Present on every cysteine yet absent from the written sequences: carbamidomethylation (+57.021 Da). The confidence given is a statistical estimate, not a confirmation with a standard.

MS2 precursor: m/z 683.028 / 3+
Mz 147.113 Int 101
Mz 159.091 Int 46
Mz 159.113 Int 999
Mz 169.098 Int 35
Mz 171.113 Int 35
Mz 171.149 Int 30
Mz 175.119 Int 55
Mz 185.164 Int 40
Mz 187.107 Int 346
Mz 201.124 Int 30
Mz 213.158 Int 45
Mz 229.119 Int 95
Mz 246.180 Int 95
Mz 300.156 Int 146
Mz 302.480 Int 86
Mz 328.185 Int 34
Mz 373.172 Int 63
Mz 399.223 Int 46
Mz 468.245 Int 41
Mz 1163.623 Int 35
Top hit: SVADLVVEAGLM(ox)SREEVVK
Posterior probability: 90%
Not ruled out: n/a
Molecular formula: C87H151N23O31S; Backbone bonds with an ion: 4 of 18; Neutral mass: 2046.062 Da
Labelled peaks: y1 = 147.113 | y2 = 246.180 | b2 = 187.107 | b4 = 373.172 | b2-H2O = 169.098 | b5-H2O = 468.245 | a2 = 159.113 | internal-VA = 171.113 | internal-LV-CO = 185.164 | internal-DL-CO = 201.124 | internal-LV = 213.158 | internal-DL = 229.119 | internal-ADL = 300.156 | internal-DLV = 328.185 | internal-VADL = 399.223

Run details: The sample was sourced from Microbacterium sp. Recorded for this sample: strain: HG3. The protease used was trypsin. Spectra were acquired on Q Exactive HF.